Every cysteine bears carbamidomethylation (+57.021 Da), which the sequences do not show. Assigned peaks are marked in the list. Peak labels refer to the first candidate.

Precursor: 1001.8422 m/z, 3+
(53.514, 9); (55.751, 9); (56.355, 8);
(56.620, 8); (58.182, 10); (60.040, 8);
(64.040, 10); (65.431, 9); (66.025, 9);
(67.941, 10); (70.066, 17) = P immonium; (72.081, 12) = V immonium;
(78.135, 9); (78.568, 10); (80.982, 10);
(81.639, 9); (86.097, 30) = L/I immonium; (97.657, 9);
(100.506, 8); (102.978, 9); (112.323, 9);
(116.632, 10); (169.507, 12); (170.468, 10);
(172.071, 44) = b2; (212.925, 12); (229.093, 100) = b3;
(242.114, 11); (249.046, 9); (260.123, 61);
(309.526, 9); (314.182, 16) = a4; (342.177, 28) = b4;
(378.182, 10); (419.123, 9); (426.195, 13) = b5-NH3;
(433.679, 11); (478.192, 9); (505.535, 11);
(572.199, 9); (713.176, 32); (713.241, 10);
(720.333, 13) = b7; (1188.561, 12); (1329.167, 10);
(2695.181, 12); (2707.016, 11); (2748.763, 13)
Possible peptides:
1) NGGLTYNDFLVLPGHINFPASDVSLQSK: 60%

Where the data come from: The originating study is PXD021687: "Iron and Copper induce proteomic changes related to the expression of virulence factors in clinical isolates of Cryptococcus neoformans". Origin (species): Cryptococcus neoformans VNI. Proteolytic enzyme: trypsin. Which instrument? Q Exactive HF.